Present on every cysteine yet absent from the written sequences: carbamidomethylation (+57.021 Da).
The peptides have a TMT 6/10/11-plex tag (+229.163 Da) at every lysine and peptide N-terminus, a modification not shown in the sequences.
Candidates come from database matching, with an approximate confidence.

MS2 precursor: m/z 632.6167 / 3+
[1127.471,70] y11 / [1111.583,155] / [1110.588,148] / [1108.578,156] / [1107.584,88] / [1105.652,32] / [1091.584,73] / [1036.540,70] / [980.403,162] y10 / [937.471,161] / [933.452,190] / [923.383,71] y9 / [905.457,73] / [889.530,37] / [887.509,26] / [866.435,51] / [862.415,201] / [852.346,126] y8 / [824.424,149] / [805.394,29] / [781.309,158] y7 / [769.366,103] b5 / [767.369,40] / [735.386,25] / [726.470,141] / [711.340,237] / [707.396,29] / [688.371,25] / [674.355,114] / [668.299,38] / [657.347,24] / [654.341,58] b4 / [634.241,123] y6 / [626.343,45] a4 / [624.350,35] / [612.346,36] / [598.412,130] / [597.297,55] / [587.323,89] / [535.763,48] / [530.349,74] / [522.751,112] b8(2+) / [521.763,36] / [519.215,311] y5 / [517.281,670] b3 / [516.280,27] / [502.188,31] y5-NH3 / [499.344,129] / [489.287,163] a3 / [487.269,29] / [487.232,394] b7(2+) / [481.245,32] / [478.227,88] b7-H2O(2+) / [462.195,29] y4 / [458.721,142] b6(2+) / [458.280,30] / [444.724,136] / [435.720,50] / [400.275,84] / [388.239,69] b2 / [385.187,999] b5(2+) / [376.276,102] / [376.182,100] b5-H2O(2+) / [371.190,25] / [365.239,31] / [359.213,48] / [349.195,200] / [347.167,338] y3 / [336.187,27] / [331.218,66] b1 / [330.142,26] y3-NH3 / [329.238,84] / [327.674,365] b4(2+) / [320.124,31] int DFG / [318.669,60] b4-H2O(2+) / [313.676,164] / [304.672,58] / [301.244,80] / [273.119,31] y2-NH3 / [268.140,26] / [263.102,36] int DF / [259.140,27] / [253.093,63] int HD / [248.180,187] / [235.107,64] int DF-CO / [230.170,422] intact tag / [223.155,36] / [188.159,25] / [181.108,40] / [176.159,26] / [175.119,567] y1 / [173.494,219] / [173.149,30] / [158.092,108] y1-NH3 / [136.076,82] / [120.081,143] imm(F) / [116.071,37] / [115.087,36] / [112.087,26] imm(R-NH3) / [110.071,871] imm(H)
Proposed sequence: TGEHDFGAAFDGDGDR
ID confidence: confident, 99%
Also possible: none
Modifications: only the fixed ones
Precursor error: -0.1 ppm
Cleavages seen: 14 of 15
Measured neutral mass: 1894.828 Da
Stretches of unproven order: G14-D15
Likely co-fragmented peptide: EVESMGAHLNAYSTR (3+), giving b2 458.280, b3 587.323, y5 597.297, b4 674.355, y6 711.340, b5 805.394, y7 824.424, b6 862.415, b7 933.452

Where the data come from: The sample is from Sus scrofa domesticus. Sample details: strain: Large White; material: myocardial tissue. Cleavage enzyme: trypsin. Instrument = Orbitrap Fusion; fragmentation = HCD.